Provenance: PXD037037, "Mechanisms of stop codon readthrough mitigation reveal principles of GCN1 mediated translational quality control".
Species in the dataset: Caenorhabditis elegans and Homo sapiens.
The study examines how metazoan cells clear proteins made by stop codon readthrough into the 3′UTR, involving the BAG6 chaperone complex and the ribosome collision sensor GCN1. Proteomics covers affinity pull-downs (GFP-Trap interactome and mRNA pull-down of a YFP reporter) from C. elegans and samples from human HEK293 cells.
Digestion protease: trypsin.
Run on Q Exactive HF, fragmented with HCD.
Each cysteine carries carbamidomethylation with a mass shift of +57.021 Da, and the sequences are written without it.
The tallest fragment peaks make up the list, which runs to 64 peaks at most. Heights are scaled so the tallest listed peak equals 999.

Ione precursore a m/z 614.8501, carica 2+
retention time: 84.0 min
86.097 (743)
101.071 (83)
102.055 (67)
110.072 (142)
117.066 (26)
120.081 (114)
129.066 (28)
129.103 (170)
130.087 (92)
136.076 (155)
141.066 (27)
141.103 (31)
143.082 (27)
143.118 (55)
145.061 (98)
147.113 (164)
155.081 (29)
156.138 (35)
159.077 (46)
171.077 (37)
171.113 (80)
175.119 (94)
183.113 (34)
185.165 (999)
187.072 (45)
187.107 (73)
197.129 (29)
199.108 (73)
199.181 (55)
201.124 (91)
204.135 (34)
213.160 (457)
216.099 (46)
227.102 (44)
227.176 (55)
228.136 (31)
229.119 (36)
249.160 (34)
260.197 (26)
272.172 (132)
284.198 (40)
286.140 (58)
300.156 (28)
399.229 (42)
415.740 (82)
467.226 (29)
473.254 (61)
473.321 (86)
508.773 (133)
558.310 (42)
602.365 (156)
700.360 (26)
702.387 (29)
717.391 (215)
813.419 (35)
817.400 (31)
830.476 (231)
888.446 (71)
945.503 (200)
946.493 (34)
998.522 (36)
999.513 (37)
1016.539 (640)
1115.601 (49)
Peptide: LVADLDELRGK [very high]
Elemental formula: C53H93N15O18 | Theoretical neutral mass: 1227.6823 Da | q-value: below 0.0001 | From protein: Intermediate filament protein ifb-1 (ifb-1, Q19289) | Measured neutral mass: 1227.686 Da
Assignments: a(2) (185.165), imm(L/I) (86.097), y(9) (1016.539), b(2) (213.160), y(7) (830.476), y(6) (717.391), y(8) (945.503), y(1)-18 (129.103), y(1) (147.113), y(5) (602.365), y(9)(2+) (508.773), y(1)-17 (130.087), int(DL-28) (201.124), y(4) (473.321), y(7)(2+) (415.740), int(VA) (171.113), y(2)-17 (187.107), imm(E) (102.055), y(8)(2+) (473.254), int(VAD) (286.140), int(VA-28) (143.118), y(10) (1115.601), int(AD-28) (159.077), int(AD) (187.072), b(4) (399.229), y(10)(2+) (558.310), b(3) (284.198), y(9)-17 (999.513), int(DL) (229.119), y(9)-18 (998.522), y(2) (204.135), int(ADL) (300.156), y(6)-17 (700.360)